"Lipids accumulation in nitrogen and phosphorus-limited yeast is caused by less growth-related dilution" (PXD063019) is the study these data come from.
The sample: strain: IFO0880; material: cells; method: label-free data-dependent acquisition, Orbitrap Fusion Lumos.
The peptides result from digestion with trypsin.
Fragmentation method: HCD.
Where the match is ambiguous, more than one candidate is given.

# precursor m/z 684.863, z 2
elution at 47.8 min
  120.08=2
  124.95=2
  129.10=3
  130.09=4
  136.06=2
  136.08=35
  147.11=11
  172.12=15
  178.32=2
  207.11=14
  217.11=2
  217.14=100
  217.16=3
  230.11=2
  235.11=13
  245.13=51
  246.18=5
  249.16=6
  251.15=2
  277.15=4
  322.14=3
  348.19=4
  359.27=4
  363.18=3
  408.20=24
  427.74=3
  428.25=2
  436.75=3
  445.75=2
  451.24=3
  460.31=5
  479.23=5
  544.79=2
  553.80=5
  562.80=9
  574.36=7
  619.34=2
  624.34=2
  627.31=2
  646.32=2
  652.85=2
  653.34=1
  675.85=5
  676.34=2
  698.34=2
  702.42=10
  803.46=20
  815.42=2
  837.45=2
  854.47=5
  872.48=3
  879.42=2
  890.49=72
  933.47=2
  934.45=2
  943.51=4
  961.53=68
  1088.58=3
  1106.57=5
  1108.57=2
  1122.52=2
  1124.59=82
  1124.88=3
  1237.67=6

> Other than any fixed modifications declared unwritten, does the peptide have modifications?
No, nothing to report.

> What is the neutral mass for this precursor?
Neutral mass: 1367.711 Da; formula: (m/z − 1.00728) × 2.

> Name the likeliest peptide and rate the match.
MLYASTQNTLVK, probability 99%

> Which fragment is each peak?
217.14 is a2, 1124.59 is y10, 890.49 is y8, 961.53 is y9, 245.13 is b2, 136.08 is immonium Y, 408.20 is b3, 803.46 is y7, 207.11 is internal YA-CO, 235.11 is internal YA, 147.11 is y1, 702.42 is y6, 562.80 is y10++, 574.36 is y5, 249.16 is internal LY-CO, 1237.67 is y11, 479.23 is b4, 246.18 is y2, 460.31 is y4, 675.85 is precursor-H2O++, 1106.57 is y10-H2O, 553.80 is y10-H2O++, 277.15 is internal LY, 359.27 is y3, 130.09 is y1-NH3, 348.19 is internal LYA, 943.51 is y9-H2O, 129.10 is y1-H2O, 322.14 is internal YAS, 451.24 is a4, 872.48 is y8-H2O, 436.75 is y8-H2O++, 619.34 is y11++, 230.11 is internal TQ, 445.75 is y8++, 428.25 is internal NTLV

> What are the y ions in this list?
y1, y2, y3, y4, y5, y6, y7, y8, y9, y10 and y11.